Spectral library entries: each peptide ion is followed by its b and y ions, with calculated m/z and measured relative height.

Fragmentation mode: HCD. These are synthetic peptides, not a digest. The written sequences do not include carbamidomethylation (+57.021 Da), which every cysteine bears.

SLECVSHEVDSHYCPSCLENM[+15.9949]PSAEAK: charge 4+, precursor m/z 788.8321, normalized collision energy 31
147.113	73	y1
201.123	143	b2
218.150	176	y2
301.661	80	y6^2
330.166	23	b3
347.193	75	y3
375.179	22	y7^2
418.230	67	y4
490.197	48	b4
505.262	90	y5
568.564	12	b14^3
589.265	13	b5
602.314	999	y6
676.795	59	y12^2
690.796	71	b12^2
749.350	113	y7
772.328	88	b13^2
805.336	15	y14^2
813.356	49	b7
852.343	358	b14^2
863.393	201	y8
942.399	61	b8
944.385	140	b16^2
992.435	83	y9
1024.401	172	b17^2
1080.943	51	b18^2
1145.464	91	b19^2
1156.494	134	b10
1202.486	60	b20^2
1243.526	24	b11
1380.585	23	b12
1543.648	22	b13
1703.679	13	b14

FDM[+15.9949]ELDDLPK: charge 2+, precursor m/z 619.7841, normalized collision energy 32
147.113	173	y1
244.166	999	y2
263.103	234	b2
357.250	222	y3
410.138	180	b3
472.277	149	y4
488.736	134	y8^2
539.181	74	b4
546.250	41	y9^2
587.304	306	y5
652.265	39	b5
700.388	391	y6
767.292	26	b6
829.430	424	y7
882.319	42	b7
976.466	212	y8
995.403	14	b8
1091.493	198	y9

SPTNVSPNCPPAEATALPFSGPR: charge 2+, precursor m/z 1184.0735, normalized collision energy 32
175.119	31	y1
185.092	86	b2
272.172	40	y2
286.140	43	b3
329.193	45	y3
400.183	320	b4
416.225	48	y4
499.251	447	b5
563.294	26	y5
586.283	248	b6
660.346	748	y6
705.872	385	y14^2
773.430	166	y7
785.888	47	y15^2
797.379	56	b8
844.468	136	y8
891.436	121	y17^2
934.952	38	y18^2
945.515	146	y9
957.409	87	b9
1016.552	213	y10
1145.595	108	y11
1216.632	64	y12
1313.685	287	y13
1410.738	999	y14
1570.768	124	y15
1684.811	46	y16
1781.864	517	y17
1868.896	259	y18

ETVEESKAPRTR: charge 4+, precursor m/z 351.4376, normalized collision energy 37
175.119	594	y1
231.098	216	b2
265.164	295	y4^2
272.500	83	y7^3
276.167	143	y2
300.682	873	y5^2
364.730	303	y6^2
408.246	999	y7^2
472.767	553	y8^2
529.320	203	y4
537.289	679	y9^2
600.358	145	y5

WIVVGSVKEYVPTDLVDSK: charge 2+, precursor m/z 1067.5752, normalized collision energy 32
147.113	93	y1
234.145	503	y2
300.171	810	b2
349.172	390	y3
399.239	581	b3
448.240	184	y4
498.307	89	b4
555.329	51	b5
561.324	256	y5
642.361	84	b6
676.351	69	y6
697.364	37	y12^2
741.429	51	b7
777.399	34	y7
787.417	19	b14^2
818.925	51	y15^2
868.459	132	y16^2
874.452	999	y8
917.993	179	y17^2
973.520	157	y9
974.536	100	y18^2
998.567	115	b9
1136.583	132	y10
1161.630	178	b10
1260.699	298	b11
1265.626	190	y11
1357.751	13	b12
1393.721	210	y12
1492.789	61	y13
1573.826	29	b14
1579.821	63	y14
1636.843	179	y15
1686.910	22	b15
1735.911	80	y16
1834.980	37	y17
1901.005	28	b17

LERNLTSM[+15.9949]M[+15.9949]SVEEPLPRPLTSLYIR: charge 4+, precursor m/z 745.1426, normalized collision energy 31
175.119	128	y1
243.134	43	b2
399.235	38	b3
407.725	22	b7^2
451.266	24	y3
481.242	61	b8^2
513.278	34	b4
554.760	64	b9^2
598.276	45	b10^2
608.364	151	y10^2
626.362	167	b5
713.432	999	y12^2
722.043	30	y18^3
727.410	199	b6
777.954	342	y13^2
814.442	121	b7
842.475	947	y14^2
892.009	358	y15^2
935.525	338	y16^2
961.477	154	b8
1009.043	118	y17^2